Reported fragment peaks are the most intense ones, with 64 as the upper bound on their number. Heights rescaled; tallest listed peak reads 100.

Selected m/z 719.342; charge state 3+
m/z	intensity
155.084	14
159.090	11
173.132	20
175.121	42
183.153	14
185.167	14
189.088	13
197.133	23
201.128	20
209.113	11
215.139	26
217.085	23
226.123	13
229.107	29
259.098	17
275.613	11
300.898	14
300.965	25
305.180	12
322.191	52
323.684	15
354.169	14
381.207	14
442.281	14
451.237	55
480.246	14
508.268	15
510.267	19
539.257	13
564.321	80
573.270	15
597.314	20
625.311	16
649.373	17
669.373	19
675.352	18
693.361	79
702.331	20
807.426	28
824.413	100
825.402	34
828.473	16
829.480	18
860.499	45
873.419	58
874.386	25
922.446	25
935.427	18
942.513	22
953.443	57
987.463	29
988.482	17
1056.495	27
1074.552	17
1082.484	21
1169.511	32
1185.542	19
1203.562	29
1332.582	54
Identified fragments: {"175.12": "y1 +R", "322.19": "y2 +F", "451.24": "y3 +E", "226.12": "y3 2+", "564.32": "y4 +L", "693.36": "y5 +E", "824.41": "y6 +M", "953.44": "y7 +E", "1082.48": "y8 +E", "1169.51": "y9 +S", "873.42": "y15 2+", "874.39": "b9", "987.46": "b10 +L", "1203.56": "b12 +SE", "1332.58": "b13 +E", "675.35": "y5-H2O", "935.43": "y7-H2O", "1056.50": "b11-H2O", "1185.54": "b12-H2O", "155.08": "int GP", "189.09": "int SE-CO", "217.09": "int SE"}
Plausible peptides: {"C(+39.99)LGPPAAHSLSEEMELEFR": "70%", "other": "30%"}
Measured neutral mass: 2155.004 Da

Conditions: Biological source: Homo sapiens. Sample details: strain: HK-2; material: cells; treatment: sodium oxalate. Proteins were digested with trypsin. Fragmentation: HCD; instrument: Q Exactive.